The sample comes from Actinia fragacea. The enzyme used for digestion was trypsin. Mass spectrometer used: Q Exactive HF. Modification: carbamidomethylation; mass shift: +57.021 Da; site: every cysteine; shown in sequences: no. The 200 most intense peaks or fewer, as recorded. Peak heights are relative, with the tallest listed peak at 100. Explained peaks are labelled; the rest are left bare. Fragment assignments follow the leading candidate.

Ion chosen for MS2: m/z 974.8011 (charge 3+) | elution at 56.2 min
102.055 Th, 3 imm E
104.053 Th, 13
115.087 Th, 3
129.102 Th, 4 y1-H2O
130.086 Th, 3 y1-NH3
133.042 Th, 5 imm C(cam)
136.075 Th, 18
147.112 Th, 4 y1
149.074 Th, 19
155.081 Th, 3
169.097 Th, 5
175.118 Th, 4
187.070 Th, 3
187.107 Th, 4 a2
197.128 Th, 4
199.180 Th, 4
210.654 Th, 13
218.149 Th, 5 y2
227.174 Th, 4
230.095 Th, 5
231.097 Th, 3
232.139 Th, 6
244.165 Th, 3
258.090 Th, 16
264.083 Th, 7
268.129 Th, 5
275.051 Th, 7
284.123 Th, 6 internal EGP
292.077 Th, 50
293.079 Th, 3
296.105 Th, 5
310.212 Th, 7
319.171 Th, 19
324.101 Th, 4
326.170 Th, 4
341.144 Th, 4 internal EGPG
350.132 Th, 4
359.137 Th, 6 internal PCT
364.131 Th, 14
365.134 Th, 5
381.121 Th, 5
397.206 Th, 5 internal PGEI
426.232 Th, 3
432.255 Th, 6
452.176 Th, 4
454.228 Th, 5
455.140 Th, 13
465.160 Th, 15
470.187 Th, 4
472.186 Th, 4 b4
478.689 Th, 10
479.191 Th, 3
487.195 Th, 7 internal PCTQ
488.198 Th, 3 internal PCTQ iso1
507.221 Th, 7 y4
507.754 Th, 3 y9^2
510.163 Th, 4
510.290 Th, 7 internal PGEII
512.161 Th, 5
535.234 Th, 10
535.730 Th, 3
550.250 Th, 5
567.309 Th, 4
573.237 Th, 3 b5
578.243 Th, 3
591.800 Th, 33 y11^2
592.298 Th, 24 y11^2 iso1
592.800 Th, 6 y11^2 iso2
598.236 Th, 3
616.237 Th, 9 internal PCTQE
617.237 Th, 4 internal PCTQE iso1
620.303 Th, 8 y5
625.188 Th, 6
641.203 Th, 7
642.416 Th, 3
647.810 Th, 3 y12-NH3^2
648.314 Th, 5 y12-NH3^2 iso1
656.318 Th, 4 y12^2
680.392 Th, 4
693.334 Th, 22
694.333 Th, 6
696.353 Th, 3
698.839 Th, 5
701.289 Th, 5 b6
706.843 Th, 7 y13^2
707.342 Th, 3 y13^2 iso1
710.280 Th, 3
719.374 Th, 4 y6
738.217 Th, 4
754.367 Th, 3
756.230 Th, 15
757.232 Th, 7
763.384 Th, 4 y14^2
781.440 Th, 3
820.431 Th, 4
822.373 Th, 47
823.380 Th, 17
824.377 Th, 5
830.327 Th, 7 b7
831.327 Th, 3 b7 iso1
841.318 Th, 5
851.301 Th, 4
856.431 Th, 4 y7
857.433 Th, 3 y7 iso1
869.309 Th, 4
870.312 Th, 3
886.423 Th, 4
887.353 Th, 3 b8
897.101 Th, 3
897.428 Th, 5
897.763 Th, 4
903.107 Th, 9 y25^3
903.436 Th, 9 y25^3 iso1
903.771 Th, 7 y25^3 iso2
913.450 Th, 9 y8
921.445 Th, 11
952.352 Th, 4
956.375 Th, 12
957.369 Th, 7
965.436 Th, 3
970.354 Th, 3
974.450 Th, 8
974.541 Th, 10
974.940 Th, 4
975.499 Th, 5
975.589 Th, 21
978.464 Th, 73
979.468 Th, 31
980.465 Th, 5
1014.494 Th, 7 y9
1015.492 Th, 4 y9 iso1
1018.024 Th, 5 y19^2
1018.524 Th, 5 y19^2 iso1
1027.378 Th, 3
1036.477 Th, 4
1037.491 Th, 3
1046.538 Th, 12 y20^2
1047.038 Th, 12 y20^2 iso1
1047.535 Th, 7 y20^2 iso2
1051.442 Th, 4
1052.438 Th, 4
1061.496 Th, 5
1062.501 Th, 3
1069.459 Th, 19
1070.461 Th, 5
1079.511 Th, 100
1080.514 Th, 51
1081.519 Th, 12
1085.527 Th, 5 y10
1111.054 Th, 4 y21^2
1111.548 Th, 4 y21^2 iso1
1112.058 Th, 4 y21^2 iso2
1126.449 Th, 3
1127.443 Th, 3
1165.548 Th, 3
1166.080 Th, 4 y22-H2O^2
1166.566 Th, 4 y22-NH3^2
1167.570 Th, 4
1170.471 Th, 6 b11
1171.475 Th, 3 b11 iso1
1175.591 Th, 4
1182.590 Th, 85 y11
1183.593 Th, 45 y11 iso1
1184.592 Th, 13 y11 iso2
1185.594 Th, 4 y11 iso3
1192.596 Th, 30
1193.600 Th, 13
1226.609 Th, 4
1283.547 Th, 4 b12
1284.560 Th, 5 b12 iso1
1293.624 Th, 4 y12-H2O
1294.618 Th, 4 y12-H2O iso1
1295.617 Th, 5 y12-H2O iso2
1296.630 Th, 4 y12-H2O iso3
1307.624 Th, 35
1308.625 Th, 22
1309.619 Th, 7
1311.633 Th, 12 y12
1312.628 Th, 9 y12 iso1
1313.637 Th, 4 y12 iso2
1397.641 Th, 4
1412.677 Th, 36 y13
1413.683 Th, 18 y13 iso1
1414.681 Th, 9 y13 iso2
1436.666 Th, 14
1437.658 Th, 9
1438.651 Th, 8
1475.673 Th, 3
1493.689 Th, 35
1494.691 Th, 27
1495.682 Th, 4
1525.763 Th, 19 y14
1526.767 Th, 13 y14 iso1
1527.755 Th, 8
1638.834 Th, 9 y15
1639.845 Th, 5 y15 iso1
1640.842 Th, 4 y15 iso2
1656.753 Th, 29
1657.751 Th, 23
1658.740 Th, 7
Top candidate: VDPCTQEGPGEIIITEPATGHVLCEAK as its M+1 isotope (fairly high)
PTMs: only the fixed ones
Monoisotopic mass: 2920.3947 Da
Explained intensity: 34%
Cleavages seen: 21 of 26
Protein match: 4-trimethylaminobutyraldehyde dehydrogenase-like (LOC116300320, A0A6P8IE98)
Position in protein: 42-68
Residues the ladder does not order: V1-D2, P3-C4, P9-E11, C24-E25